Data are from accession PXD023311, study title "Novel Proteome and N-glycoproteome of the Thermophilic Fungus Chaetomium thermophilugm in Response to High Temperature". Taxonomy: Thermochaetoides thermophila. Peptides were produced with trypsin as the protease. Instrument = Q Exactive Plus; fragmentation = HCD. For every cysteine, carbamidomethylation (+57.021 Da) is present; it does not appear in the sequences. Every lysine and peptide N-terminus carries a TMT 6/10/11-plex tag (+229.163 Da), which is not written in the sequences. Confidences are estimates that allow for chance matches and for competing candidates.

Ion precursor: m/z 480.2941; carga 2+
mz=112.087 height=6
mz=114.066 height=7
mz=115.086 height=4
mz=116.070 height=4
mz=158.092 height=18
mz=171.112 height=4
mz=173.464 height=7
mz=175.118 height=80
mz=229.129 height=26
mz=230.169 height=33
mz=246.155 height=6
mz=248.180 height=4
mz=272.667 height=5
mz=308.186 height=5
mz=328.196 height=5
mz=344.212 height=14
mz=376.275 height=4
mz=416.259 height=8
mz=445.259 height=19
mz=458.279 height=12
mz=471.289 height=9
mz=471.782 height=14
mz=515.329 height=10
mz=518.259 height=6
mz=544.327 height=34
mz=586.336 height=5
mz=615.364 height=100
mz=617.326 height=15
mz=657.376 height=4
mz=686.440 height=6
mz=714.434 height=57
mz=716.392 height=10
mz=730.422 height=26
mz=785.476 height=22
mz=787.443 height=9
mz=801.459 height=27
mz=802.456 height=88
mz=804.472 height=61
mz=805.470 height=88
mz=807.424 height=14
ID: NTVAVAR (99%)
Mods: only the fixed ones
Elemental formula: C38[13C]4H75N12[15N]O12
Monoisotopic mass: 958.5763 Da
Precursor mass error: -2.7 ppm
Intensity explained: 54%
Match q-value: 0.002
Source protein: Actin-related protein 2/3 complex subunit (CTHT_0054040, G0SBL8)
Protein's organism: Chaetomium thermophilum
Neutral mass: 958.574 Da
Ions assigned: 175.118 (y1); 246.155 (y2); 416.259 (y4); 515.329 (y5); 344.212 (b1); 445.259 (b2); 544.327 (b3); 615.364 (b4); 714.434 (b5); 785.476 (b6); 158.092 (y1-NH3); 229.129 (y2-NH3); 328.196 (y3-NH3); 686.440 (a5); 471.289 (precursor-H2O^2); 471.782 (precursor-NH3^2); 171.112 (internal VA); 112.087 (immonium R-NH3); 230.169 (cleaved tag)